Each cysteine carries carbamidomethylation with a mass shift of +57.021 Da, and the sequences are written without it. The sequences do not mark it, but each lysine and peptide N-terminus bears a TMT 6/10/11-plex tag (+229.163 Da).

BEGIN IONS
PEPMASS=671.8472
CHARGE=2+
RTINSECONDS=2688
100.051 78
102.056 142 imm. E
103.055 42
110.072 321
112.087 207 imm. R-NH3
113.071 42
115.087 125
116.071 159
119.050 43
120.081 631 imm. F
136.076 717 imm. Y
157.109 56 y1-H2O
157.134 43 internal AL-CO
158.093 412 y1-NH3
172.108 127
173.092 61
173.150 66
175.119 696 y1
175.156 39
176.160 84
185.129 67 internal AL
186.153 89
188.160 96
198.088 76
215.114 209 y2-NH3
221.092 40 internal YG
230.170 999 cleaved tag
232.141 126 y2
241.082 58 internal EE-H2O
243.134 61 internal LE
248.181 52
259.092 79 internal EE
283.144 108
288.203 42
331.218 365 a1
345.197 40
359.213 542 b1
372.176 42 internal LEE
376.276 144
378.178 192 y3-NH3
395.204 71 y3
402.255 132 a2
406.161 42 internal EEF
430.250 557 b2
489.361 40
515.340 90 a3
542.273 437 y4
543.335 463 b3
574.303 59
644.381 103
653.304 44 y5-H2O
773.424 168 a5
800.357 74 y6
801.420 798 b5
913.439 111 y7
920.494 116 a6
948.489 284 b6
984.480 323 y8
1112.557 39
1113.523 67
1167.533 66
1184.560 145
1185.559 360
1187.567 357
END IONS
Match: EALEEFYGR
Est. probability: 99%
Modified residues: only the fixed ones | Elemental formula: C58[13C]4H92N13[15N]O19 | Calculated monoisotopic mass: 1341.6768 Da | Share of listed intensity explained: 75% | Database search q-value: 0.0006 | Protein: Diphthine methyl ester synthase (Dph5, Q9CWQ0) | Protein positions: 43-51 | Taxon: Mus musculus | Measured neutral mass: 1341.680 Da

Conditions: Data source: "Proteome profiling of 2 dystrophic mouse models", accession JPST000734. Organism: Mus musculus. Recorded for this sample: strain: C57BL/6 background; material: tibialis anterior muscle; health: mixed: healthy and Duchenne muscular dystrophy models; time: 16 weeks of age; multiplexed genotypes: wild type, mdx, mdx52 (3 mice each); fraction: IEF fraction 31. The protein sample was treated with trypsin for digestion. Instrument: Q Exactive; fragmentation: HCD.